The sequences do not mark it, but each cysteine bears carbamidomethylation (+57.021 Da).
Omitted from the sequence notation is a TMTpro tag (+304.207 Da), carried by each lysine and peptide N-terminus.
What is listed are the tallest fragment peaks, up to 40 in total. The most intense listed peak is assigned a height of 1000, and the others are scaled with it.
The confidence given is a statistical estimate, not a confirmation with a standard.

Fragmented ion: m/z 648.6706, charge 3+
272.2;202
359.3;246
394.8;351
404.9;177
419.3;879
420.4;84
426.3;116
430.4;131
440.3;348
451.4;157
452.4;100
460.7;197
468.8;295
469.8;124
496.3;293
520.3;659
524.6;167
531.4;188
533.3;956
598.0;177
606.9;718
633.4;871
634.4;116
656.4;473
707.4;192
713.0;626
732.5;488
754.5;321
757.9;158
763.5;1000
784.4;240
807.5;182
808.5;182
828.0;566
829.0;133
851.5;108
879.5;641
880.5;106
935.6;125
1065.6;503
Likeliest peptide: TNQCAGEFVITFPR
Conf.: 0.99
Calculated mass: 1942.9896 Da
Intensity explained: 81%
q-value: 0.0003
Measured neutral mass: 1942.990 Da
Order not shown by the fragments: T1-C4, A5-G6, I10-T11, P13-R14
Interpreted peaks:
272.2;202 [y(2)]
359.3;246 [unassigned]
394.8;351 [unassigned]
404.9;177 [b(4)++]
419.3;879 [y(3)]
420.4;84 [y(3) iso1]
426.3;116 [unassigned]
430.4;131 [unassigned]
440.3;348 [y(7)++]
451.4;157 [unassigned]
452.4;100 [unassigned]
460.7;197 [unassigned]
468.8;295 [b(6)++]
469.8;124 [unassigned]
496.3;293 [y(8)-NH3++ or y(8)-H2O++]
520.3;659 [y(4) or b(2)]
524.6;167 [y(9)-H2O++ or b(7)-H2O++]
531.4;188 [unassigned]
533.3;956 [y(9)++ or b(7)++]
598.0;177 [b(8)-H2O++]
606.9;718 [b(8)++]
633.4;871 [y(5)]
634.4;116 [y(5) iso1]
656.4;473 [b(9)++]
707.4;192 [unassigned]
713.0;626 [y(12)++ or b(10)++]
732.5;488 [y(6)]
754.5;321 [b(11)-H2O++]
757.9;158 [unassigned]
763.5;1000 [b(11)++]
784.4;240 [unassigned]
807.5;182 [unassigned]
808.5;182 [b(4)]
828.0;566 [b(12)-H2O++]
829.0;133 [unassigned]
851.5;108 [a(5)]
879.5;641 [y(7)]
880.5;106 [y(7) iso1]
935.6;125 [unassigned]
1065.6;503 [b(7) or y(9)]

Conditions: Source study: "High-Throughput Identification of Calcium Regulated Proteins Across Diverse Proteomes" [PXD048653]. Organism(s): Homo sapiens. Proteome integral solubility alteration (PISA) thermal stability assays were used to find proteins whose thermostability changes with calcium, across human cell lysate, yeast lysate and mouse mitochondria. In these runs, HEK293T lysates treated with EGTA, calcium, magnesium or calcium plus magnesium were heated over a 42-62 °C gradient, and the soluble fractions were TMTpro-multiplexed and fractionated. Recorded for this sample: strain: HEK293T; material: cell lysate, soluble fraction after heating; treatment: thermal gradient 42-62 °C (PISA); fraction: 3. Protease for the digest: trypsin. Which instrument and fragmentation? Orbitrap Eclipse and CID. Low-resolution MS/MS; allow 0.5 m/z on fragment masses.